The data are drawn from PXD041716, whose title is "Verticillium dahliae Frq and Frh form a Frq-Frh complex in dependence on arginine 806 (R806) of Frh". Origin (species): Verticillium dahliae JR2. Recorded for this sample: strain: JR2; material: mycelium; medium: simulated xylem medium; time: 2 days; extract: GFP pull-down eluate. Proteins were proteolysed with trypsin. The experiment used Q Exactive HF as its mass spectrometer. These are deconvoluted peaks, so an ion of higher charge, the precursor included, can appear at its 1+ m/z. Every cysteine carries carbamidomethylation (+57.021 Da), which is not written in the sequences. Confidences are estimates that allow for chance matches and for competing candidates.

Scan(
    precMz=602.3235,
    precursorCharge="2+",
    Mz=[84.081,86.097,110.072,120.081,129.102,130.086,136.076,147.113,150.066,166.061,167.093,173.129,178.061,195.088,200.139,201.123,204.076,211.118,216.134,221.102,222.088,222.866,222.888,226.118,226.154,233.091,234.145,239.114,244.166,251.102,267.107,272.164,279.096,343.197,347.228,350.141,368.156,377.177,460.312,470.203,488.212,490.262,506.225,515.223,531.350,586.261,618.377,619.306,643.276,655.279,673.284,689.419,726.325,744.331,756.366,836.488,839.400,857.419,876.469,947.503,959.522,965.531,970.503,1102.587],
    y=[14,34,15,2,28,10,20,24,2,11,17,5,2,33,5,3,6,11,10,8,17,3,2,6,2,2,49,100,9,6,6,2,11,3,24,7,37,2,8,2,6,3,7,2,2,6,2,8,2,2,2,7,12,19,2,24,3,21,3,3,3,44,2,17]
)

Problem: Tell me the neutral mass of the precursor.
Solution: Subtract 1.00728 from the m/z and multiply the result by 2: 1202.632 Da.

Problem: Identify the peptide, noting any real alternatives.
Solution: THEFASAIISK
Confidence in the match: confident, 99%

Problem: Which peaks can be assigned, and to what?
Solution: 239.114 = b2; 234.145 = y2; 965.531 = y9; 368.156 = b3; 86.097 = Imm-L/I; 129.102 = y1-H2O; 836.488 = y8; 147.113 = y1; 347.228 = y3; 857.419 = b8; 744.331 = b7; 1102.587 = y10; 110.072 = Imm-H; 84.081 = Imm-K-NH3; 726.325 = b7-H2O; 211.118 = a2; 216.134 = y2-H2O; 130.086 = y1-NH3; 221.102 = b2-H2O; 460.312 = y4; 689.419 = y7; 586.261 = b5; 267.107 = internal HE; 173.129 = internal IS-CO; 343.197 = internal ASAI; 201.123 = internal IS; 839.400 = b8-H2O; 120.081 = Imm-F; 970.503 = b9; 618.377 = y6; 655.279 = b6-H2O; 515.223 = b4; 531.350 = y5

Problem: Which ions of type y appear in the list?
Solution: y1, y2, y3, y4, y5, y6, y7, y8, y9 and y10.

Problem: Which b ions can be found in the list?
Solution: b2, b3, b4, b5, b7, b8 and b9.

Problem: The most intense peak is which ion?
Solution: The peak at m/z 239.114 is assigned to b2, which represents the first 2 residues (TH), charge 1+.